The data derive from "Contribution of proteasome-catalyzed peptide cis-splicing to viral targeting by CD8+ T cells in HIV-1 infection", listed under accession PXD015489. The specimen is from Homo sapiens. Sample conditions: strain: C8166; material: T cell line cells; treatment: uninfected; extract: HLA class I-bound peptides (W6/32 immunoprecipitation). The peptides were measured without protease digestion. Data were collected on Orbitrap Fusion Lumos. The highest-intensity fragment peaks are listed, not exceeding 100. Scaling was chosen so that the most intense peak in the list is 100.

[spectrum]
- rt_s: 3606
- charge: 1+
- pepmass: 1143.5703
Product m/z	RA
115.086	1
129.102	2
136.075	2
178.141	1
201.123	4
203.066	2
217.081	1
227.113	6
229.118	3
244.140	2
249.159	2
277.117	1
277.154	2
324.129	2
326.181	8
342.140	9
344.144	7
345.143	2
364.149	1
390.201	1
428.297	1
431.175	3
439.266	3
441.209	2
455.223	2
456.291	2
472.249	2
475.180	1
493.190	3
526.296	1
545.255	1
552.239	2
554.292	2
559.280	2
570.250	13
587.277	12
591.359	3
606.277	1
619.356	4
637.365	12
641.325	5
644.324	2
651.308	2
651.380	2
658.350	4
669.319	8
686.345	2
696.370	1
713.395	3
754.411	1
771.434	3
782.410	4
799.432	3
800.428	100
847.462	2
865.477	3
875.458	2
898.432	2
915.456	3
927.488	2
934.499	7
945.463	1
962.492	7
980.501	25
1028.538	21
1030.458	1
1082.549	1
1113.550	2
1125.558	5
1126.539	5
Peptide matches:
* DLDSRVLYY [99%]
Molecular formula: C52H78N12O17
Monoisotopic mass: 1142.5608 Da
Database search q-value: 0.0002
From protein: DNA (cytosine-5)-methyltransferase 1 (DNMT1, P26358)
Position in protein: 916-924
Organism: Homo sapiens
Observed mass: 1142.563 Da
Fragment ions: y(2) +YY (345.14), y(5) +RVL (713.40), y(6) +S (800.43), y(7) +D (915.46), y(8) +L (1028.54), b(2) +DL (229.12), b(3) +D (344.14), b(4) +S (431.18), b(5) +R (587.28), b(6) +V (686.35), b(7) +L (799.43), b(8) +Y (962.49), y(5)-17 (696.37), y(7)-17 (898.43), b(5)-17 (570.25), b(6)-17 (669.32), b(7)-17 (782.41), b(8)-17 (945.46), a(2) (201.12), a(5) (559.28), a(6) (658.35), a(7) (771.43), a(8) (934.50), prec-18 (1125.56), prec-17 (1126.54), int. DS (203.07), int. SR (244.14), int. LY-28 (249.16), int. LY (277.15), int. SRVL (456.29), int. LDSR (472.25), imm(Y) (136.08)